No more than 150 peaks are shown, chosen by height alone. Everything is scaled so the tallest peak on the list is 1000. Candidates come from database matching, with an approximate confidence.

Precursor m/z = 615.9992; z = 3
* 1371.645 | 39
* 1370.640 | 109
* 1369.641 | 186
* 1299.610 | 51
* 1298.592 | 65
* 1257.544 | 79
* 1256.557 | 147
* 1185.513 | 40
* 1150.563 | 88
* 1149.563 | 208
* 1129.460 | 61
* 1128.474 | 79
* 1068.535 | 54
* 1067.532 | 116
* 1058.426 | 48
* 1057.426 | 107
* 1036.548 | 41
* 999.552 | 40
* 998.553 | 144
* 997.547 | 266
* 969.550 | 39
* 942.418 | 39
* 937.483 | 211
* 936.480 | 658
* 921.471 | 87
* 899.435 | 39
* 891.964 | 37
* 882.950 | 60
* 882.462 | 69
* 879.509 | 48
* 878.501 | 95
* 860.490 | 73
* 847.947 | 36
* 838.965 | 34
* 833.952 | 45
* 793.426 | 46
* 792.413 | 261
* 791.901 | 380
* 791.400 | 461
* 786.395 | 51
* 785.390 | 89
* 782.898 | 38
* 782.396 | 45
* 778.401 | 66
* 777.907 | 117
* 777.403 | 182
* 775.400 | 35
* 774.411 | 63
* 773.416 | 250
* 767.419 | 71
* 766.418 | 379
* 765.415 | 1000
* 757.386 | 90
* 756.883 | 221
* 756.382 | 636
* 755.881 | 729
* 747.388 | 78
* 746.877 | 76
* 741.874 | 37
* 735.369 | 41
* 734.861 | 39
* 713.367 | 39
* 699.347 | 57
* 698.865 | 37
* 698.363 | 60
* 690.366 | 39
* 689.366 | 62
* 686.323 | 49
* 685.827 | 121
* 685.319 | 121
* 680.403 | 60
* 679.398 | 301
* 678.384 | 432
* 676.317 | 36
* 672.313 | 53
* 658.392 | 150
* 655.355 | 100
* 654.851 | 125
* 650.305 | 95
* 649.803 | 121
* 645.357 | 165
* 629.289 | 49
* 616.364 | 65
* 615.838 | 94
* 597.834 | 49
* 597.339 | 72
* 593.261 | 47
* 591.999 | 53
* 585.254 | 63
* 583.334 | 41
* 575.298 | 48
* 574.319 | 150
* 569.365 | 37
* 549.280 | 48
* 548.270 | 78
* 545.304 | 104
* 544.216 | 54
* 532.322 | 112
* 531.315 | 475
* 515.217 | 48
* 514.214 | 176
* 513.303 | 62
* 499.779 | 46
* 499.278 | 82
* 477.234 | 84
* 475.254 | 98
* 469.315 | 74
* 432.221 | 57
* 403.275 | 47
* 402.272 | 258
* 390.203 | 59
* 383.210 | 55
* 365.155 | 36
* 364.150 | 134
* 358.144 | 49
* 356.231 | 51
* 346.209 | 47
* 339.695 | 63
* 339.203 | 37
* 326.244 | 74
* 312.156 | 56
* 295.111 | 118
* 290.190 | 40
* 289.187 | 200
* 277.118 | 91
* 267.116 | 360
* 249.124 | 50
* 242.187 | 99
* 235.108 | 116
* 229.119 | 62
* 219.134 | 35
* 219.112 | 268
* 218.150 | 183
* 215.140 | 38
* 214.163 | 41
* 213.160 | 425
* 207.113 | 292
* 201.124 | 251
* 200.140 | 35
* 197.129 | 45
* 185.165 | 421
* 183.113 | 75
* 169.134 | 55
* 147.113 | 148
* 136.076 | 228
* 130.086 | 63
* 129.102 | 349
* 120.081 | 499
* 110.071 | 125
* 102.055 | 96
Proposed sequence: EVLNKLPMEFAVEAQK 85%; EVLNKLPMEFAVEQAK 5%
The peaks leave doubt about the order of one residue pair.
Modifications: none; Elemental formula: C83H136N20O25S; Error: +2.8 ppm; Cleavages seen: 8 of 15; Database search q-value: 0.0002; From protein: FeS assembly protein SufB (Celly_1513, F0R9K5); Residues: 455-470; Species: Cellulophaga lytica; Precursor neutral mass: 1844.976 Da
Marked peaks (top candidate): 102.055 (a_1), 120.081 (imm F), 129.102 (y_1-H2O), 130.086 (y_1-NH3), 147.113 (y_1), 201.124 (a_2), 229.119 (b_2), 346.209 (y_3), 475.254 (y_4), 574.319 (y_5), 645.357 (y_6), 775.400 (y_7-NH3), 777.403 (b_14-H2O^2), 777.907 (b_14-H2O^2 isotope), 921.471 (y_8), 1036.548 (b_9-H2O), 1149.563 (y_10), 1150.563 (y_10 isotope)
Probable second peptide in the scan: IVLKDGSFHPVDSDALSFELAAK [z=4] - 213.160 (b_2), 218.150 (y_2), 289.187 (y_3), 326.244 (b_3), 402.272 (y_4), 531.315 (y_5), 569.365 (b_5), 678.384 (y_6), 765.415 (y_7), 860.490 (b_8), 878.501 (y_8), 997.547 (b_9)

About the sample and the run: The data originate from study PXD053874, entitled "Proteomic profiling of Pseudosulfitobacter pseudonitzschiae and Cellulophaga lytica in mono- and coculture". The study covers Cellulophaga lytica and Pseudosulfitobacter pseudonitzschiae. Recorded for this sample: material: cells from agar colonies; medium: RMAR agar (1.2% agar). The protein sample was treated with trypsin for digestion. How were the spectra acquired? On Orbitrap Exploris 480, using HCD.